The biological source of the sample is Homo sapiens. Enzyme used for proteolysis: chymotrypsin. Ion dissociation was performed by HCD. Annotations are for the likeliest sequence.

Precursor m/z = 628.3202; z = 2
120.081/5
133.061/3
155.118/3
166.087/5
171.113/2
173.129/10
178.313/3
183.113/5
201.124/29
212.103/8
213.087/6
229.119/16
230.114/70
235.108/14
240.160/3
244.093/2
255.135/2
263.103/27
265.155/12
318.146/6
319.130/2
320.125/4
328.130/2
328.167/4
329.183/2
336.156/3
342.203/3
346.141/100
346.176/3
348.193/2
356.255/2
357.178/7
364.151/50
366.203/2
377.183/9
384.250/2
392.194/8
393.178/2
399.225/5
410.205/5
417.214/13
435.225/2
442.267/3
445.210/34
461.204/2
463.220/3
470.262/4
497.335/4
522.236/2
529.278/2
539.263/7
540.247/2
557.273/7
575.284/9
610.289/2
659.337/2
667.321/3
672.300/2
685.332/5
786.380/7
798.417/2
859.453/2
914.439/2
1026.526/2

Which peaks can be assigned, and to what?
133.061 is y1 | 230.114 is y2 | 377.183 is y3 | 575.284 is y5 | 786.380 is y7 | 914.439 is y9 | 229.119 is b2 | 342.203 is b3 | 399.225 is b4 | 470.262 is b5 | 1026.526 is b10 | 212.103 is y2-H2O | 213.087 is y2-NH3 | 461.204 is y4-NH3 | 557.273 is y5-H2O | 672.300 is y6-NH3 | 201.124 is a2 | 442.267 is a5 | 328.167 is PTF-H2O internal | 346.176 is PTF internal | 410.205 is PNPT internal | 120.081 is F immonium

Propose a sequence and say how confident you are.
DLIGAPNPTFPN
Conf.: near certain

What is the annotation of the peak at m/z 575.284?
The peak at m/z 575.284 comes from y5, that is, the last 5 residues (PTFPN), charge 1+.

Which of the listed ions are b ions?
b2, b3, b4, b5 and b10.

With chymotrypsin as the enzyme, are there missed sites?
missed=1; after L2.